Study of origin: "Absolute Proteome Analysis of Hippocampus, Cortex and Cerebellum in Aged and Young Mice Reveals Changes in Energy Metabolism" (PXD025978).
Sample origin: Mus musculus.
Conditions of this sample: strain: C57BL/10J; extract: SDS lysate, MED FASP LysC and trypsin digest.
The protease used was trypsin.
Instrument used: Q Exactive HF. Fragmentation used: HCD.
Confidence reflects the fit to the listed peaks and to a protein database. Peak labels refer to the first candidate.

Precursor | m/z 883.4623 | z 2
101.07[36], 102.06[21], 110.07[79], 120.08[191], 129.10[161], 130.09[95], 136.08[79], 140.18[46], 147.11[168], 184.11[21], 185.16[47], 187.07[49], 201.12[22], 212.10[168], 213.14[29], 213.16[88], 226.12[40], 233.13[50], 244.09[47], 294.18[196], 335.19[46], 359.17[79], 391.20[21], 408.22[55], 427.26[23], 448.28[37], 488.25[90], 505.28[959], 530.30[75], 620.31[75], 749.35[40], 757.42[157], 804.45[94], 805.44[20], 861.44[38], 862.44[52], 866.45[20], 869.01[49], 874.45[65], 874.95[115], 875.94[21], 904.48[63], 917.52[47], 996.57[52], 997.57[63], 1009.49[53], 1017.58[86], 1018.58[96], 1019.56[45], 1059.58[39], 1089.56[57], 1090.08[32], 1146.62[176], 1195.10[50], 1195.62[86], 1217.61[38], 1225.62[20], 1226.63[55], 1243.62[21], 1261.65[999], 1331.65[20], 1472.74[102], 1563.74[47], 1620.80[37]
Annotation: 147.11 y1+ | 294.18 y2+ | 408.22 y3+ | 505.28 y4+ | 620.31 y5+ | 749.35 y6+ | 862.44 y7+ | 1009.49 y8+ | 757.42 b7+ | 904.48 b8+ | 1017.58 b9+ | 1146.62 b10+ | 1261.65 b11+ | 1472.74 b13+ | 129.10 y1-H2O+ | 130.09 y1-NH3+ | 391.20 y3-NH3+ | 488.25 y4-NH3+ | 1243.62 b11-H2O+ | 874.45 precursor-H2O++ | 874.95 precursor-NH3++ | 184.11 internal-PN-CO | 212.10 internal-PN | 359.17 internal-PNF | 102.06 immonium E | 120.08 immonium F | 1018.58 b9+ iso1
Best candidate: TSALRLDFIEDPNFK
Match confidence: 99%
Modified residues: none
Theoretical neutral mass: 1764.9046 Da
Precursor mass error: +3.1 ppm
Explained intensity: 72%
Protein match: Voltage-dependent calcium channel subunit alpha-2/delta-2 (Cacna2d2, Q6PHS9)
Order taken from the database: T1-D7